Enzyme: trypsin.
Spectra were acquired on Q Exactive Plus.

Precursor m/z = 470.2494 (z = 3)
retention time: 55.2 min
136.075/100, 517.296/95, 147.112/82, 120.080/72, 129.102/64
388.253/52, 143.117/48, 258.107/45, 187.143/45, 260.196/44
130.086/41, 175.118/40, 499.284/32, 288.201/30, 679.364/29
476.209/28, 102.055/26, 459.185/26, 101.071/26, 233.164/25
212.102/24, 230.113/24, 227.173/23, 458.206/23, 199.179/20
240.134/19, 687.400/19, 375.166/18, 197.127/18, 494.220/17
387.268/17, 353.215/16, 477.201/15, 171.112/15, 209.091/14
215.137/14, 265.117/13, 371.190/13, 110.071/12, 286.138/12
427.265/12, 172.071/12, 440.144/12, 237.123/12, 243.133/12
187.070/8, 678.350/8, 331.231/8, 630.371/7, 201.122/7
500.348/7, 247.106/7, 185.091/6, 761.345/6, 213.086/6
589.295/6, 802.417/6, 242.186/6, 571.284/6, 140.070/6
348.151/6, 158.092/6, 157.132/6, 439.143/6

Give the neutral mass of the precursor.
1407.726 Da, i.e. (m/z − 1.00728) × 3.

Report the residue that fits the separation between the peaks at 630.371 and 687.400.
The gap comes to 57.029. The residue that fits is glycine (G), residue mass 57.021.

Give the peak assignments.
a1 101.071, imm. E 102.055, y1-18 129.102, y1-17 130.086, imm. Y 136.075, internal-GI-28 143.117, y1 147.112, internal-GI 171.112, internal-EG 187.070, internal-TL-28 187.143, internal-TL-18 197.127, b2-18 212.102, b2-17 213.086, internal-TL 215.137, b2 230.113, internal-TY-28 237.123, y2-18 242.186, internal-IE 243.133, internal-TY-18 247.106, internal-EGA 258.107, y2 260.196, internal-TY 265.117, internal-LDG 286.138, y3 331.231, internal-IEGA 371.190, b3-18 375.166, y4 388.253, b4-18 476.209, b4-17 477.201, b4 494.220, y5-18 499.284, y5 517.296, b5-18 589.295, y6 630.371, y7 687.400, b7-18 761.345, y8 802.417

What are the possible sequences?
QTYTLDGIEGALK
Match probability: 99%